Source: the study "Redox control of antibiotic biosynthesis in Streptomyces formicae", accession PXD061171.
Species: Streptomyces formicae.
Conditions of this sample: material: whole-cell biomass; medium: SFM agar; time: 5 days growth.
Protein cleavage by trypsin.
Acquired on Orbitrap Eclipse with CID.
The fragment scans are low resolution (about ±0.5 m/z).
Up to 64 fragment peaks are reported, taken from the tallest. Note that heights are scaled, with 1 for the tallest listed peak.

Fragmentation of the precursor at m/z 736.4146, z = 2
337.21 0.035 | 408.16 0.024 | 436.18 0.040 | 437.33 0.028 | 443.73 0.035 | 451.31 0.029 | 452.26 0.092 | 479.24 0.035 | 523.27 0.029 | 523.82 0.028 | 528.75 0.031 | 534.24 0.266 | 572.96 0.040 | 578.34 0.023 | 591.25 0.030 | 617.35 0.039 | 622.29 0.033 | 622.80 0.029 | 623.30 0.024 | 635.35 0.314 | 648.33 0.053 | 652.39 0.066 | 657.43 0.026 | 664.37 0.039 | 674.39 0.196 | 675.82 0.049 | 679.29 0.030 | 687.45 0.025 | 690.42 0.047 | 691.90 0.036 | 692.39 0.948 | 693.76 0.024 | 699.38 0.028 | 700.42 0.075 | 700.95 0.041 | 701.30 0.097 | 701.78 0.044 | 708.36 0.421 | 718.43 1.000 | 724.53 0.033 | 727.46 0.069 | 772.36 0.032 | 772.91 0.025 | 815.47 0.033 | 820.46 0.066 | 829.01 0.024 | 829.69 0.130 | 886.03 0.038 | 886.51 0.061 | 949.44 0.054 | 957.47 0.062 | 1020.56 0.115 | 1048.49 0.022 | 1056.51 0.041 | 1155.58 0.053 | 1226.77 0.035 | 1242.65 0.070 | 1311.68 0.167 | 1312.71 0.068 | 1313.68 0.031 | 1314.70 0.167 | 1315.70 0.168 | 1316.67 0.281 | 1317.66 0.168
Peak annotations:
* 657.43 = y7
* 820.46 = y8 +Y
* 949.44 = y9 +E
* 1020.56 = y10 +A
* 452.26 = b1 +[+304.2071]-F
* 523.27 = b2 +A
* 652.39 = b3 +E
* 815.47 = b4 +Y
* 886.51 = b5 +A
* 957.47 = b6 +A
* 1056.51 = b7 +V
* 1155.58 = b8 +V
* 1226.77 = b9 +A
* 727.46 = p-H2O++
Ranked matches:
1. [+304.2071]-FAEYAAVVAAR, probability 90%
Error: -0.6 ppm | Protein match: Beta-glucosidase (KY5_2646, A0A291Q8B5) | Protein positions: 145-155 | Taxon: Streptomyces formicae | Order not shown by the fragments: A10-R11